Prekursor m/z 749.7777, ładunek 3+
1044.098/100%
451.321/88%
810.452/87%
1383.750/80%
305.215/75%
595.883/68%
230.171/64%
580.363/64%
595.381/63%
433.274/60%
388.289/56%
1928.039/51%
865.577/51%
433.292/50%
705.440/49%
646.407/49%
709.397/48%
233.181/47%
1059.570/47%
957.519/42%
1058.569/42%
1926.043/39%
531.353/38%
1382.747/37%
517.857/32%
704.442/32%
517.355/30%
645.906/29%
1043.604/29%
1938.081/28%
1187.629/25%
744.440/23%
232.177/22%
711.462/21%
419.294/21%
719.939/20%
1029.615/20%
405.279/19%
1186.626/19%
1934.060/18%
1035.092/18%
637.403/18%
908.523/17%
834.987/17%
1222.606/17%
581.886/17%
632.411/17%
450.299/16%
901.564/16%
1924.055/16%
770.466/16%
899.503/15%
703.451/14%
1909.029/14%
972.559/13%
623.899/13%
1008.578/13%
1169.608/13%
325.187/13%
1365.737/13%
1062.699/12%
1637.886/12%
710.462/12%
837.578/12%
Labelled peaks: 305.22 (intact tag); 325.19 (internal PVQ); 405.28 (a1); 433.27 (b1); 433.29 (b2 2+); 451.32 (y1); 531.35 (b4 2+); 580.36 (y2); 595.38 (b5 2+); 595.88 (b5 2+ 13C); 645.91 (b6 2+); 810.45 (y4); 837.58 (a2); 865.58 (b2); 957.52 (y5); 1058.57 (y6); 1059.57 (y6 13C); 1169.61 (y7-NH3); 1186.63 (y7); 1187.63 (y7 13C); 1382.75 (y9)
Putative peptide: [TMTpro]-QK[TMTpro]PVQTFTEEK[TMTpro] [confident, 99%]
Modified residues: a TMTpro tag on the N-terminus, a TMTpro tag on K2 and a TMTpro tag on K11
Backbone bonds with an ion: 8 of 10
Measured neutral mass: 2246.311 Da
Residues whose order the peaks leave open: P3-V4, T8-E9

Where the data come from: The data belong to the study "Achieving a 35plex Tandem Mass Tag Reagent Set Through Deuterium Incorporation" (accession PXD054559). Source species: Homo sapiens. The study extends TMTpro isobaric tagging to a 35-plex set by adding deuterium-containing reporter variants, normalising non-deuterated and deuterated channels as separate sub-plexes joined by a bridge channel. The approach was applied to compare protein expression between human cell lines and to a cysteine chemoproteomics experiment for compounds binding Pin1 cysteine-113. Conditions of this sample: material: cells. Cleavage enzyme: trypsin. Tandem mass spectra were obtained by HCD.